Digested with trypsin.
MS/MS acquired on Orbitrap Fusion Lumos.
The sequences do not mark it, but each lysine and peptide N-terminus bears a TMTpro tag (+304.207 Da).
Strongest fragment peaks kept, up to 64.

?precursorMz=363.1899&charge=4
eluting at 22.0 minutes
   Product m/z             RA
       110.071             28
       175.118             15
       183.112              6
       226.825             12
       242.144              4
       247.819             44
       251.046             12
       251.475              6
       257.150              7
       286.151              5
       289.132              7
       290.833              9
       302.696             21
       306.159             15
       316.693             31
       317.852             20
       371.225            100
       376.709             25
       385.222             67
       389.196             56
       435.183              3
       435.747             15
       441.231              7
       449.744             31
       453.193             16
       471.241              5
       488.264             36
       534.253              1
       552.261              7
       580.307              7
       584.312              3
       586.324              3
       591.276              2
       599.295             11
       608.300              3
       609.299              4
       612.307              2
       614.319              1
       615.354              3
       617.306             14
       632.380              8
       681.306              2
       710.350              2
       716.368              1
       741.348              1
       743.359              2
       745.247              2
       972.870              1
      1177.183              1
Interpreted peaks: 385.222: b4^2 | 389.196: y3-CH4SO | 488.264: y4-CH4SO | 316.693: b3^2 | 449.744: b5^2 | 110.071: immonium H | 376.709: b4-NH3^2 | 453.193: y3 | 306.159: y2 | 175.118: y1 | 617.306: y5-CH4SO | 632.380: b3 | 257.150: b4^3 | 441.231: b5-NH3^2 | 289.132: y2-NH3 | 552.261: y4 | 615.354: b3-NH3 | 435.183: y3-H2O | 681.306: y5 | 534.253: y4-H2O
Best hit: RGNHEVM(ox)MR
P(correct): 99%
Theoretical neutral mass: 1448.7301 Da
Precursor mass error: +0.3 ppm
Share of listed intensity explained: 56%
Bonds covered: 6 of 8
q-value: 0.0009
Order not fixed by the main ion series: R1-N3